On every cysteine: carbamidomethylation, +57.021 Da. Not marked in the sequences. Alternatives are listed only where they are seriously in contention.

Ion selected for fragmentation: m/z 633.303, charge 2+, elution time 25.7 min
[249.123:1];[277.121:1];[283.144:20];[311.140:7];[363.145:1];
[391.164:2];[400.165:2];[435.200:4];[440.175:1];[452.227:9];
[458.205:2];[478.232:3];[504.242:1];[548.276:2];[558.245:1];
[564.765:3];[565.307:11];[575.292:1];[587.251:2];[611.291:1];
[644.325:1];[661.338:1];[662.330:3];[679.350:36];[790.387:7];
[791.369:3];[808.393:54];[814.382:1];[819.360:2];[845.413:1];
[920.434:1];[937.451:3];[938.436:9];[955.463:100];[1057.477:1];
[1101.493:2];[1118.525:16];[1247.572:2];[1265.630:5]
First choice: FYFENLW[+3.9949]SR
Match confidence: leaning, 80%
Not ruled out: something else, doubtful, 20%
Observed mass: 1264.591 Da
Peak labels: 283.14 = a2, 311.14 = b2, 391.16 = int FEN, 435.20 = y3-NH3, 452.23 = y3, 458.21 = b3, 478.23 = y7(2+), 504.24 = int FENL, 548.28 = y4-NH3, 565.31 = y4, 587.25 = b4, 661.34 = y5-H2O, 662.33 = y5-NH3, 679.35 = y5, 790.39 = y6-H2O, 791.37 = y6-NH3, 808.39 = y6, 814.38 = b6, 937.45 = y7-H2O, 938.44 = y7-NH3, 955.46 = y7, 1101.49 = y8-NH3, 1118.53 = y8

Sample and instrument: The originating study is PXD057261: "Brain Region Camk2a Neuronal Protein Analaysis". Source organism: Mus musculus. Conditions of this sample: extract: BONCAT-labelled protein enrichment (DBCO beads). Peptides were generated by digestion with trypsin. These spectra were measured on timsTOF Pro.